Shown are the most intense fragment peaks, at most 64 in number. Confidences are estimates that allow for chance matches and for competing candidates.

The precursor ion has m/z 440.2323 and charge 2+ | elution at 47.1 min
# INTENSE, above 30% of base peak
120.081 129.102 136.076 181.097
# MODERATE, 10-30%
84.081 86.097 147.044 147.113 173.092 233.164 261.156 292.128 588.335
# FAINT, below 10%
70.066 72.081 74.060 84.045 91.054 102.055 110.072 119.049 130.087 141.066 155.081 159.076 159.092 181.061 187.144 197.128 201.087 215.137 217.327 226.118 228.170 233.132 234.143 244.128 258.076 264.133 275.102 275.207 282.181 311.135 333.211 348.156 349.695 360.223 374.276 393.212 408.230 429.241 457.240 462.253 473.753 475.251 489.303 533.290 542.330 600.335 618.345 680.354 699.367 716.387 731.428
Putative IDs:
#1 YQIS[Formyl]VNK (probable)
PTMs: formylation on S4; Formula: C39H62N10O13; Precursor error: +0.3 ppm; Bonds covered: 6 of 6; From protein: Fibrinogen beta chain (FGB, P02675); Location: 368-374; Organism: Homo sapiens; Order not shown by the fragments: none
Ion assignments: immonium Y = 136.076, y1-H2O+ = 129.102, immonium L/I = 86.097, y5+ = 588.335, b2+ = 292.128, y2+ = 261.156, y1+ = 147.113, immonium K-NH3 = 84.081, y1-NH3+ = 130.087, y4+ = 475.251, y6-NH3+ = 699.367, b2-NH3+ = 275.102, immonium V = 72.081, y4-H2O+ = 457.240, y6-H2O++ = 349.695, y2-NH3+ = 244.128, y3+ = 360.223, immonium Q-NH3 = 84.045, y6+ = 716.387, a2+ = 264.133

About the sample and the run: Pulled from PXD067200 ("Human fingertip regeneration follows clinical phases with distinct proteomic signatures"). The sample was prepared from Homo sapiens. Recorded for this sample: material: wound fluid; clinical group: fingertip amputation wound; treatment: silicone finger cap. Proteins were cut into peptides with trypsin. Acquisition was done on Q Exactive HF.